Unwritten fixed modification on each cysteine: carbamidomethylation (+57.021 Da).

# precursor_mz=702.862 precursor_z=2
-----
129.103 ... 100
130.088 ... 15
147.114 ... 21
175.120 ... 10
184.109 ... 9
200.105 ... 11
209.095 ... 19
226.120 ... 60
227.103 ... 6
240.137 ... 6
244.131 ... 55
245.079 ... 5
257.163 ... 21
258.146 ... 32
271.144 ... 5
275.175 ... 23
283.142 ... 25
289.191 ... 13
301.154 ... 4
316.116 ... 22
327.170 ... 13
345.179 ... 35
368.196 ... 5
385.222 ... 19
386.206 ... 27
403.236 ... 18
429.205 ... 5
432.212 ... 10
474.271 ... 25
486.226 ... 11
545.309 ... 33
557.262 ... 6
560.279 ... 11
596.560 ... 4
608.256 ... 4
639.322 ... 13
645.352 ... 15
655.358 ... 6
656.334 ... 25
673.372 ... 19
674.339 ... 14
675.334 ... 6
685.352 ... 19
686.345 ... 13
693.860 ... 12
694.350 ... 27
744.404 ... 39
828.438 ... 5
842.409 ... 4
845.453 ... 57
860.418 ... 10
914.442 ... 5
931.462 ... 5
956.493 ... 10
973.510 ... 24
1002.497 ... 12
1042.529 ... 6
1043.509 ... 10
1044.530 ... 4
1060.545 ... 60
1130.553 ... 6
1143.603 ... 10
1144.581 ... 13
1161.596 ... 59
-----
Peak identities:
ion	m/z
y1 +K	147.11
y2 +Q	275.18
y3 +Q	403.24
y4 +A	474.27
y5 +A	545.31
y6 +Q	673.37
y7 +A	744.40
y8 +T	845.45
y9 +Q	973.51
y10 +S	1060.55
y11 +T	1161.60
y12(2+) +K	645.35
b2 +DK	244.13
b3 +T	345.18
b4 +S	432.21
b5 +Q	560.28
b8 +TAQ	860.42
b9 +A	931.46
b10 +A	1002.50
b11 +Q	1130.55
y1-H2O	129.10
y1-NH3	130.09
y2-H2O	257.16
y2-NH3	258.15
y3-H2O	385.22
y3-NH3	386.21
y6-NH3	656.33
y8-NH3	828.44
y9-NH3	956.49
y10-H2O	1042.53
y10-NH3	1043.51
y11-NH3	1144.58
b2-H2O	226.12
b2-NH3	227.10
b3-H2O	327.17
b8-H2O	842.41
b11-NH3(2+)	557.26
p-H2O(2+)	693.86
p-NH3(2+)	694.35
int AQ	200.11
int AQA	271.14
int QTA-H2O	283.14
int QTA	301.15
Peptide matches:
* DKTSQTAQAAQQK	0.99
Modified residues: none
Explained intensity: 83%
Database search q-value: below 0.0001
Observed mass: 1403.709 Da

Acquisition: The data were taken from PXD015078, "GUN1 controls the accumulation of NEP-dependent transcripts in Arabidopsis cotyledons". organism=Arabidopsis thaliana. Recorded for this sample: strain: Col-0; genotype: wild type; material: seedlings (cotyledons); treatment: lincomycin; time: 6 days after sowing; extract: soluble protein fraction. Digestion of the proteins employed trypsin. Spectra were acquired on Q Exactive.